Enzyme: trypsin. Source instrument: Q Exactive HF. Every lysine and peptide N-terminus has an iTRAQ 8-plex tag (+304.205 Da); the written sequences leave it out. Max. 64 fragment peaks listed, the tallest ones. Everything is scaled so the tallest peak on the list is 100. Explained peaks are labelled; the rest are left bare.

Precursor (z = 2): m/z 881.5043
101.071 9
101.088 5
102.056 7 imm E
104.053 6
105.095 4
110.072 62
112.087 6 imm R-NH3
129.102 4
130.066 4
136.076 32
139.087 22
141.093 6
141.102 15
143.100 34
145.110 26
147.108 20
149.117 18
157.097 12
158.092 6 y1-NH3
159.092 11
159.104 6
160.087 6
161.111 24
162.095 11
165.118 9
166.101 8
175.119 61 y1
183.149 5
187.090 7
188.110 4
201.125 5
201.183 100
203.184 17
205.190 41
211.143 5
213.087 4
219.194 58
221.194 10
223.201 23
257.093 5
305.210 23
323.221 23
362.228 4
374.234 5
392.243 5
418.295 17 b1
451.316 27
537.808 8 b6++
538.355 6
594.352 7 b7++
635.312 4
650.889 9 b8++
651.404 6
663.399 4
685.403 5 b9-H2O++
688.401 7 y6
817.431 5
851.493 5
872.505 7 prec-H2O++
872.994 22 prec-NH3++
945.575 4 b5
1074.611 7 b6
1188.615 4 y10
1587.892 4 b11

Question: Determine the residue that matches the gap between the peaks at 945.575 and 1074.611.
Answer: Spacing 129.036 -> glutamate (E), residue mass 129.043.

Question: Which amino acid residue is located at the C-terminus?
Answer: R (arginine).

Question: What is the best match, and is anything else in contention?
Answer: IRELEEILSAER (confident, 99%)

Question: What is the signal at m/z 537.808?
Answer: m/z 537.808, ion b6++, the first 6 residues (IRELEE), charge 2+.

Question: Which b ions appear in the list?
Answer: b1, b5, b6, b7, b8 and b11.

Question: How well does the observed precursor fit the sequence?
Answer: The calculated m/z equals 881.5042; accordingly, the error equals +0.1 ppm.